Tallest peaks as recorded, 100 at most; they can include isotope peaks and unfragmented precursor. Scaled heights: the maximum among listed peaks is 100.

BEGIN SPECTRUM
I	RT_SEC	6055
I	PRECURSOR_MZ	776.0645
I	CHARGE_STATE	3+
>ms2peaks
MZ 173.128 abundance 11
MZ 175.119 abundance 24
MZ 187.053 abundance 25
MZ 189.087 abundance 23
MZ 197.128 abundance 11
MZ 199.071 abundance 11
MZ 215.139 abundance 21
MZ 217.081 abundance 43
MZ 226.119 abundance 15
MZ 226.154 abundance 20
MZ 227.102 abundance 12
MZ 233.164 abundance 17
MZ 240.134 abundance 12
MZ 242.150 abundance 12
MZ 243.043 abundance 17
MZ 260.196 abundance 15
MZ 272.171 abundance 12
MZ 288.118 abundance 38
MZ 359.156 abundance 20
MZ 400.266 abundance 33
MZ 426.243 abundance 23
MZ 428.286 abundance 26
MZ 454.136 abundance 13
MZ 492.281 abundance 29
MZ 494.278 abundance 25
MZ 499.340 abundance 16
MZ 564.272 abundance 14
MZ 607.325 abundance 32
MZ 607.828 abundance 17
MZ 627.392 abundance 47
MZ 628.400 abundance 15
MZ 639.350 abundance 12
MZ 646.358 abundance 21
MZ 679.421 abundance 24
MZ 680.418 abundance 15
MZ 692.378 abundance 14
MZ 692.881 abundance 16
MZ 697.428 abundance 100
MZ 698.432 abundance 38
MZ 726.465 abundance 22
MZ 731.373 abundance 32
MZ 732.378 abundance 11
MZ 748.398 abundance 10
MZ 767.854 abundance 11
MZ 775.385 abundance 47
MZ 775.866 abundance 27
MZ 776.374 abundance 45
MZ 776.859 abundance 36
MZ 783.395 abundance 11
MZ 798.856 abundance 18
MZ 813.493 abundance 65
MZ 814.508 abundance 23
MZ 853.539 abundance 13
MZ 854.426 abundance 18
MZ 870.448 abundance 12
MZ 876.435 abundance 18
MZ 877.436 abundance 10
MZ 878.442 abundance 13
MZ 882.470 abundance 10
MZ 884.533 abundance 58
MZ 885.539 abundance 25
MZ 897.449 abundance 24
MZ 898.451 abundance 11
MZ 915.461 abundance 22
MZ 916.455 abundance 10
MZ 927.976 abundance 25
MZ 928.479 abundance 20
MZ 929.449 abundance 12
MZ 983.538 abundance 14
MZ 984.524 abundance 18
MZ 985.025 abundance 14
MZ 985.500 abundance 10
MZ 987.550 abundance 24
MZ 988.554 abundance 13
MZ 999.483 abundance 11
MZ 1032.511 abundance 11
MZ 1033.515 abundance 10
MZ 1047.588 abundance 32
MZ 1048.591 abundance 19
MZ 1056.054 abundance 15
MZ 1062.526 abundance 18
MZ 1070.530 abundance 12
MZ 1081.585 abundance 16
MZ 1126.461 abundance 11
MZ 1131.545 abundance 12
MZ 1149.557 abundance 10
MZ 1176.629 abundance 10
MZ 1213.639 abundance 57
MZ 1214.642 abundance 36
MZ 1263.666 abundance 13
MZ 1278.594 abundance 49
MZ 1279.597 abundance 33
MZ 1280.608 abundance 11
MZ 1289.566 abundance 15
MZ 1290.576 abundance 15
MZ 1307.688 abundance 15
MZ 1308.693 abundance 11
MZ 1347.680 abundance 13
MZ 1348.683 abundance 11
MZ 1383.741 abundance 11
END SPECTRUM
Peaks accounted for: y1 +R 175.119; y2 +P 272.171; y4 +PG 426.243; y9 987.550; y9^2 494.278; y11 +PE 1213.639; y11^2 607.325; y13 +GL 1383.741; y13^2 692.378; y16^2 +DLQ 870.448; y17^2 +D 927.976; y18^2 +L 984.524; b2 +SE 217.081; b3 +A 288.118; b4 +A 359.156; b19^2 999.483; b2-H2O 199.071; a2 189.087; y11^2 M+1 607.828; y13^2 M+1 692.881; y17^2 M+1 928.479; y18^2 M+1 985.025; y9 M+1 988.554; y11 M+1 1214.642
Rank 1: SEAALDDLQGLPEPQHAKPGPR (prob. 99%)
Mods: none | Formula: C100H160N30O34 | Theoretical neutral mass: 2325.1713 Da | Mass error: +0.1 ppm | Stretches of unproven order: S1-E2, D7-Q9, G10-L11, P12-E13, P14-K18

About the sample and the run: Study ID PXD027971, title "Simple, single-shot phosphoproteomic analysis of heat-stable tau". The study's record names Macaca mulatta and Rattus norvegicus. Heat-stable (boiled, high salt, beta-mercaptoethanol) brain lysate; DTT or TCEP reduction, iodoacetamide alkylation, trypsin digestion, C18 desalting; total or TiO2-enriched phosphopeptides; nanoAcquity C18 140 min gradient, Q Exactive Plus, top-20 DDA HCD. Experimental condition: material: dorsolateral prefrontal cortex; time: 25.3 years of age; age group: aged; extract: heat-stable fraction, total lysate (unenriched). Proteins were proteolysed with trypsin.